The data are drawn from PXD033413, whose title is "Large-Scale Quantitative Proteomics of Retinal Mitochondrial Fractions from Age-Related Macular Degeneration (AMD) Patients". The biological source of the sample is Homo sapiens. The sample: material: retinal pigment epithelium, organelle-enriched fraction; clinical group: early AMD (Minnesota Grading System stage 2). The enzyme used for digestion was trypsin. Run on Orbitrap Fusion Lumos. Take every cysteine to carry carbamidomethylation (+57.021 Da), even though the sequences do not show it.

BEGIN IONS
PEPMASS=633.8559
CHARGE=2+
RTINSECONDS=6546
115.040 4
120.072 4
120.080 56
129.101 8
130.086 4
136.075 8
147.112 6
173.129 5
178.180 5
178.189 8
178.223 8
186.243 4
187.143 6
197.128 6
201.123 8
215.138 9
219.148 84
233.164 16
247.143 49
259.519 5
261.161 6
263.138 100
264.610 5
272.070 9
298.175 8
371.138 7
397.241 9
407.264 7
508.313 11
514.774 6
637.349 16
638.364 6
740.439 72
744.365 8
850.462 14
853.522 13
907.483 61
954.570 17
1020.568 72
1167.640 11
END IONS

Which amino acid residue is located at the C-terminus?
K (lysine).

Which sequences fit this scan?
VFLGNVETFIK
Match probability: 0.99

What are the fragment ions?
y1 +K = 147.11; y3 +FI = 407.26; y4 +T = 508.31; y5 +E = 637.35; y7 +NV = 850.46; y8 +G = 907.48; y9 +L = 1020.57; y10 +F = 1167.64; b2 +VF = 247.14; y1-H2O = 129.10; y1-NH3 = 130.09; a2 = 219.15; imm F = 120.08

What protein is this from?
Elongator complex protein 1 (ELP1, O95163), residues 762 to 772.